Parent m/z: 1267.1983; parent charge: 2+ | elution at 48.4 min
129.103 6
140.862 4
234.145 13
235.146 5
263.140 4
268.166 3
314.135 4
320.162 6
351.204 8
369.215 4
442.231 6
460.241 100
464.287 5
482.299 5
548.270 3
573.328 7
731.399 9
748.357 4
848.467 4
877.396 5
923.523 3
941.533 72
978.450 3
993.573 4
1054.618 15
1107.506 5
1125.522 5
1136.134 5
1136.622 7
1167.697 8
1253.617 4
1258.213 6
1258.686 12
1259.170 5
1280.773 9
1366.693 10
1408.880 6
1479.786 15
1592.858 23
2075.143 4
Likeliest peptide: YVGLDAEETFKLLIPLGTIPESK
Chance of being right: 99%
PTMs: none | Calculated mass: 2532.3727 Da | Explained intensity: 91% | Backbone bonds with an ion: 15 of 22 | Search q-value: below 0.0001 | Precursor neutral mass: 2532.382 Da | Order taken from the database: Y1-V2, L4-D5, A6-E7, P15-L16, G17-T18, P20-E21, S22-K23
What each peak is: 129.10 (y1-H2O) | 234.15 (y2) | 235.15 (a2) | 263.14 (b2) | 268.17 (PLG internal) | 314.14 (PES internal) | 320.16 (b3) | 369.22 (PLGT internal) | 442.23 (y4-H2O) | 460.24 (y4) | 482.30 (PLGTI internal) | 548.27 (b5) | 573.33 (y5) | 731.40 (y7) | 748.36 (b7) | 877.40 (b8) | 923.52 (y9-H2O) | 941.53 (y9) | 978.45 (b9) | 993.57 (y18++) | 1054.62 (y10) | 1107.51 (b10-H2O) | 1125.52 (b10) | 1136.13 (y21++) | 1167.70 (y11) | 1253.62 (b11) | 1258.21 (prec-H2O++) | 1258.69 (prec-NH3++) | 1280.77 (y12) | 1366.69 (b12) | 1408.88 (y13) | 1479.79 (b13) | 1592.86 (b14)

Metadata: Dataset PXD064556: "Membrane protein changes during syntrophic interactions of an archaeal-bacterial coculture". The study covers Nitratidesulfovibrio vulgaris str. Hildenborough and Methanococcus maripaludis S2. Conditions of this sample: treatment: monoculture; material: whole cells; medium: CCMA medium, anaerobic, 37 °C; time: stationary phase. The digestion used trypsin. Spectra from Orbitrap Exploris 480, fragmentation method HCD.